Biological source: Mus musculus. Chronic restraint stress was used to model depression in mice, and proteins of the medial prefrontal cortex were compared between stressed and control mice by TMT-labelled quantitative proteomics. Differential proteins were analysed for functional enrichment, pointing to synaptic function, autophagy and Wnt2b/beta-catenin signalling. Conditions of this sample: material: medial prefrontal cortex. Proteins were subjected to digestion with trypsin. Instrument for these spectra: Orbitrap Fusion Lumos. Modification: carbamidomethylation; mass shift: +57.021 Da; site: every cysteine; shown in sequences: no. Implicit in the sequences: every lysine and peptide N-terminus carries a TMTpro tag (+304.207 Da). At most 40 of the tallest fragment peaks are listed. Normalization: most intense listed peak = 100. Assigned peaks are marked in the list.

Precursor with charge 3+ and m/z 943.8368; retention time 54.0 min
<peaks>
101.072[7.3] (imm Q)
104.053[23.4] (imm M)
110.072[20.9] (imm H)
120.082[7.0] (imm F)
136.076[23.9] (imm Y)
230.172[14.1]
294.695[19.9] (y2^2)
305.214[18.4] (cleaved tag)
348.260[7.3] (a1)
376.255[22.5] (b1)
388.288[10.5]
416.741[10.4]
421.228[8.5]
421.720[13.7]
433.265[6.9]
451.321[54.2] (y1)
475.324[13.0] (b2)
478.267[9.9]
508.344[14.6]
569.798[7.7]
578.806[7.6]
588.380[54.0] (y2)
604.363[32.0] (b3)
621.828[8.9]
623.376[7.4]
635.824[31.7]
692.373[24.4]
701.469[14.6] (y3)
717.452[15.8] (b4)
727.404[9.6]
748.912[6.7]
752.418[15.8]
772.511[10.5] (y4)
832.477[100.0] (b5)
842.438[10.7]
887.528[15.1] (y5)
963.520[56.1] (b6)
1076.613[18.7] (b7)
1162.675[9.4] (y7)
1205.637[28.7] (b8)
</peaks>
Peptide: AVELDMLEYGNQFQDALHK
Conf.: confident, 99%
Not ruled out: none found
PTMs: only the fixed ones
Precursor error: +7.8 ppm
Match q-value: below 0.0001
Observed mass: 2828.489 Da
Stretches of unproven order: Y9-Q12, F13-Q14